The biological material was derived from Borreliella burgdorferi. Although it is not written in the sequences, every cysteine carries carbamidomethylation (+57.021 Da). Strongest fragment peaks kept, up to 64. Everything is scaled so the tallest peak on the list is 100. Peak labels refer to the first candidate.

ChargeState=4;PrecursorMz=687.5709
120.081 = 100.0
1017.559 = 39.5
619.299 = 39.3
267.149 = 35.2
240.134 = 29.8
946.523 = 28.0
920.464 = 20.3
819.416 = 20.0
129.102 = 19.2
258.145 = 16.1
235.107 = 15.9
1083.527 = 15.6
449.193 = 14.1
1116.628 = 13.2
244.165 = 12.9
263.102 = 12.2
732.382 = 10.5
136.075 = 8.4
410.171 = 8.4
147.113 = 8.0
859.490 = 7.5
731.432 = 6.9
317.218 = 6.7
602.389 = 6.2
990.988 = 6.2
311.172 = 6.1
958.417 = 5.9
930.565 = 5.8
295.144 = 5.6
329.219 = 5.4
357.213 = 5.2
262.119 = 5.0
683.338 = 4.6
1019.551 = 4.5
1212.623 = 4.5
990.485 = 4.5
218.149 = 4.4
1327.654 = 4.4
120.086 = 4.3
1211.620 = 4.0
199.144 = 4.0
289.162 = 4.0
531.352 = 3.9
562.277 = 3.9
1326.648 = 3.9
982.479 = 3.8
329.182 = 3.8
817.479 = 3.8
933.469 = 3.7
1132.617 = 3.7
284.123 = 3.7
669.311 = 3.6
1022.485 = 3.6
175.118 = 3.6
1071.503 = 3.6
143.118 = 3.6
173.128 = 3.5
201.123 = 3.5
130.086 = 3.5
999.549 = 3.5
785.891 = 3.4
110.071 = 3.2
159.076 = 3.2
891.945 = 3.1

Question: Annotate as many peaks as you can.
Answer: 175.118 (y1); 289.162 (y3); 449.193 (y4); 562.277 (y5); 619.299 (y6); 732.382 (y7); 819.416 (y8); 920.464 (y9); 1083.527 (y10); 1211.620 (y11); 1326.648 (y12); 891.945 (y16(2+)); 1022.485 (y18(2+)); 295.144 (b2); 410.171 (b3); 990.485 (y18-CH4SO(2+)); 267.149 (a2); 173.128 (SI-CO internal); 201.123 (SI internal); 235.107 (FD-CO internal); 240.134 (SIG-H2O internal); 258.145 (SIG internal); 262.119 (FN internal); 263.102 (FD internal); 120.081 (imm(F)); 136.075 (imm(Y)); 990.988 (y18-CH4SO(2+) 13C); 1212.623 (y11 13C); 1327.654 (y12 13C)

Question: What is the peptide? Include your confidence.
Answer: FFDFFNM[Oxidation]NVDKDKYTSIGICGGR (99%)

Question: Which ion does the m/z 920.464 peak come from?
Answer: m/z 920.464 = y9; the last 9 residues (TSIGICGGR), charge 1+.

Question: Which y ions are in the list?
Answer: y1, y3, y4, y5, y6, y7, y8, y9, y10, y11, y12, y16 and y18.